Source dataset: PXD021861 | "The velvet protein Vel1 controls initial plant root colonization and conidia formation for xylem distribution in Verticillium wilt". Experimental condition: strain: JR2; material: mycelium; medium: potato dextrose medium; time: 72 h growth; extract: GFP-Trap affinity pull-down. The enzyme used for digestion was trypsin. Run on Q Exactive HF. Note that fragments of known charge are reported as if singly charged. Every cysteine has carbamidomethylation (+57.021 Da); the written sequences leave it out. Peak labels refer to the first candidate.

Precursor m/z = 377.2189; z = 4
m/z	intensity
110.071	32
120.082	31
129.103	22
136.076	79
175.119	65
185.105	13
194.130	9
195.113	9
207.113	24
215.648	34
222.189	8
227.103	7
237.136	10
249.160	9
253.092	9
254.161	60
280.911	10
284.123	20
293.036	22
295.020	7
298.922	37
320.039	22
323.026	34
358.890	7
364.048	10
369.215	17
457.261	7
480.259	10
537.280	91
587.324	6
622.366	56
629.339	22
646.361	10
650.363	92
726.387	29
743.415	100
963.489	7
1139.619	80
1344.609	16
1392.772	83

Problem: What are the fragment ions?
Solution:
ion	m/z
y1	175.119
y3(2+)	215.648
y5	646.361
y6	743.415
y8(2+)	457.261
y10	1139.619
y12	1392.772
b6	650.363
y5-NH3	629.339
y6-NH3	726.387
a6	622.366
int PE	227.103
int PR	254.161
int PEG	284.123
int PRPE	480.259
int PRPEG	537.280

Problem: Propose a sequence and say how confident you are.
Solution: LPRPEGIPSEVRR
Reliability: near certain, 99%

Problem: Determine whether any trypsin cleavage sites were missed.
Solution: 1, after R12.

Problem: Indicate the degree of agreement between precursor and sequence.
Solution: Expected m/z 377.2191; deviation -0.6 ppm.

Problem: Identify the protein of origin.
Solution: Carbamoyl phosphate synthase arginine-specific large chain, mitochondrial (BJF96_g2060, A0AA45APW2), residues 1146 to 1158 (other genes whose proteins hold it: 1).

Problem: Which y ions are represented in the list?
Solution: y1, y3, y5, y6, y8, y10 and y12.